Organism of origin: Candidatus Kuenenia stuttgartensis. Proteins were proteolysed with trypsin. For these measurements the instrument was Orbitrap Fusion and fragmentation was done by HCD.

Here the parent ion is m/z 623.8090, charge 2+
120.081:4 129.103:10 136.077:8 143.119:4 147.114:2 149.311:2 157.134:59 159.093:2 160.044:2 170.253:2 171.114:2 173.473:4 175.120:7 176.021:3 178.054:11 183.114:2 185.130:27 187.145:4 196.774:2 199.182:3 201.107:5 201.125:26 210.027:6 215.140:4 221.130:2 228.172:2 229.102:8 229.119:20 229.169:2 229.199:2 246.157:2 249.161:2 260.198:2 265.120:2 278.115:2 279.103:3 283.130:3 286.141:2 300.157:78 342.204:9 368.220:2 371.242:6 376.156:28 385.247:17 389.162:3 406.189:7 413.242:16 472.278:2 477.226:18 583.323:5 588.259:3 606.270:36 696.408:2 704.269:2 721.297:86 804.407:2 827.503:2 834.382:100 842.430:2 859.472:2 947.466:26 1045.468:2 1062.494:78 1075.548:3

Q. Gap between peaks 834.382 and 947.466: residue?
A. It works out to 113.084, which fits leucine or isoleucine (L/I) (residue mass 113.084).

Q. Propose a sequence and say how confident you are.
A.
1. AIDIIDEAC[+57.0215]AR [0.99]

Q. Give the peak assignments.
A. 175.120 y1, 246.157 y2, 406.189 y3, 477.226 y4, 606.270 y5, 721.297 y6, 834.382 y7, 947.466 y8, 1062.494 y9, 185.130 b2, 300.157 b3, 413.242 b4, 389.162 y3-NH3, 588.259 y5-H2O, 704.269 y6-NH3, 1045.468 y9-NH3, 157.134 a2, 385.247 a4, 201.125 internal-ID-CO, 229.119 internal-ID, 342.204 internal-IDI

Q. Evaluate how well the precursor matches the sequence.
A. theoretical_mz=623.8084; error=+0.9 ppm.

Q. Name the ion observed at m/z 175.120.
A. The ion at m/z 175.120 is y1, corresponding to the last residue (R), charge 1+.